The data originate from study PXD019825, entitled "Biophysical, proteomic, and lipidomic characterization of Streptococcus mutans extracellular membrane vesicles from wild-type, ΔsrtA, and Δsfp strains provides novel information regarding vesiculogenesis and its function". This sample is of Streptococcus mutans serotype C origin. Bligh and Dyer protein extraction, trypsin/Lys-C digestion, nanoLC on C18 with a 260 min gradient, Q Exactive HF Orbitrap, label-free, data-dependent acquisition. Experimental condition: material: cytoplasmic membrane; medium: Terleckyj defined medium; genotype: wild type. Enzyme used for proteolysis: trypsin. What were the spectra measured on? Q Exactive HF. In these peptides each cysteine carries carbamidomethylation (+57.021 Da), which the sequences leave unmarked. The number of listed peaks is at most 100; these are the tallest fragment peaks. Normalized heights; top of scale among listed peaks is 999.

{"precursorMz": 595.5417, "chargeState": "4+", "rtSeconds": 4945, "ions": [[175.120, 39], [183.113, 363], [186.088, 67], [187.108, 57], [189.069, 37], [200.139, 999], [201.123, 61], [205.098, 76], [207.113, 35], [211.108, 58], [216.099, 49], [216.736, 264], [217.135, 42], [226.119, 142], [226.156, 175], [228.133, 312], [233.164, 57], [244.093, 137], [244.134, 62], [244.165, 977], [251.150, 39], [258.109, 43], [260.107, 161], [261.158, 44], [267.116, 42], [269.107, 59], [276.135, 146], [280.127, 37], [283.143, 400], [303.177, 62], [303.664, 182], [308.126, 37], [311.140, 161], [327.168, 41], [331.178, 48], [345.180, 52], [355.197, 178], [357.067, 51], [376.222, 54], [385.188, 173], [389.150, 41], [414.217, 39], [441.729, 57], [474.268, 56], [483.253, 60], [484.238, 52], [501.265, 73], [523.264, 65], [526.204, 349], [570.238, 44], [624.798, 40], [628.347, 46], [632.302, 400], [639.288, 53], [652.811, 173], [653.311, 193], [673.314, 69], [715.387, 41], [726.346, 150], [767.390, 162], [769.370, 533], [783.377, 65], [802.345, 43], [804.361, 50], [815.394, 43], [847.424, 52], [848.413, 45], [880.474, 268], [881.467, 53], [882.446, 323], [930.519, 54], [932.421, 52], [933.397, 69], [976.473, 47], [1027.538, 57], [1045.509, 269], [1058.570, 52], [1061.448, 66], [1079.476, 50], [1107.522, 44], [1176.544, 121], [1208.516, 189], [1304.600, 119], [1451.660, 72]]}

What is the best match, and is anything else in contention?
NLNETDKIFGAMYLHMQEPK
How sure: 0.99

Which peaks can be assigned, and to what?
187.11  y3²⁺
200.14  a2
205.10  FG internal
211.11  b2-NH3
216.10  NE-CO internal
226.16  y2-H2O
228.13  b2
233.16  IF-CO internal
244.09  NE internal
244.17  y2
251.15  LH internal
258.11  QE internal
260.11  MQ internal
261.16  IF internal
269.11  HM internal
276.14  FGA internal
355.20  y3-H2O
385.19  y6²⁺
389.15  MQE internal
441.73  y7²⁺
483.25  y4-H2O
484.24  y4-NH3
501.27  y4
523.26  y8²⁺
526.20  HMQE internal
632.30  y5
652.81  y11²⁺
653.31  y11²⁺ M+1
726.35  y12²⁺
769.37  y6
815.39  b7
882.45  y7
1045.51  y8
1176.54  y9
1304.60  y11
1451.66  y12

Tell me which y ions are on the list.
y2, y3, y4, y5, y6, y7, y8, y9, y11 and y12.

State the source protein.
ATP-dependent helicase/deoxyribonuclease subunit B (rexB, A0AAX1K2X4), residues 925 to 944.

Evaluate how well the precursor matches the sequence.
We calculate m/z 595.5422, so the error is -0.9 ppm.